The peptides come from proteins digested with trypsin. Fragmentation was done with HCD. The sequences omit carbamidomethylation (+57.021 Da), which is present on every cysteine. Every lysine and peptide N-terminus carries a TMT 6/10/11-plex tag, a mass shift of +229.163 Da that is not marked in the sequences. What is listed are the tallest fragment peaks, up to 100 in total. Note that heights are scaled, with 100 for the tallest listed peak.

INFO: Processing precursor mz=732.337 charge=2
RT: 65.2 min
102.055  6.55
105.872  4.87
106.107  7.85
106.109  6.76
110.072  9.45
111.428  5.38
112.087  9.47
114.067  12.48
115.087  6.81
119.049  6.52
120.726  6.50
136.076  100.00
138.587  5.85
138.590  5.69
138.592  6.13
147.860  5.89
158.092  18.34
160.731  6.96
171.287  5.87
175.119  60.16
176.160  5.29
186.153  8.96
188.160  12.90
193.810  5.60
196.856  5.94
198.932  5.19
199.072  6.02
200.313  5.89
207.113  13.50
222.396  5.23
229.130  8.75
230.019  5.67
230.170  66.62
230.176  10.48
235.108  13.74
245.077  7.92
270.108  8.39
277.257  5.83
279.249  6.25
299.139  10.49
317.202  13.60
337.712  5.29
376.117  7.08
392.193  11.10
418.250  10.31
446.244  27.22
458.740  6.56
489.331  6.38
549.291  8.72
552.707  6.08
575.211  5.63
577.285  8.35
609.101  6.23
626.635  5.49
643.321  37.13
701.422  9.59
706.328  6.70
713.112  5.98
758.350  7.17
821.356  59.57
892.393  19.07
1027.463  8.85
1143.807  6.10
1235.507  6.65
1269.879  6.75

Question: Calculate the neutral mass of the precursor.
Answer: From (m/z − 1.00728) × 2 we get 1462.659 Da.

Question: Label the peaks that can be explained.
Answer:
mz,ion
175.12,y1 +R
643.32,y5
758.35,y6 +D
317.20,b1 +S
446.24,b2 +E
577.29,b3 +M
706.33,b4 +E
821.36,b5 +D
892.39,b6 +A
158.09,y1-NH3
229.13,y2-NH3
392.19,y3-NH3
418.25,a2
549.29,a3
207.11,int AY-CO
235.11,int AY
245.08,int ED
376.12,int MED
102.06,imm E
112.09,imm R-NH3
136.08,imm Y
230.17,whole tag

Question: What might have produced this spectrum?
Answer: SEMEDAYYAR (99%)

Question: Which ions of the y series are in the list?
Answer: y1, y5 and y6.

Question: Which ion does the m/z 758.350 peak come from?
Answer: m/z 758.350: y6, the last 6 residues (DAYYAR), charge 1+.

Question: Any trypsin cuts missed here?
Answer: No site was missed.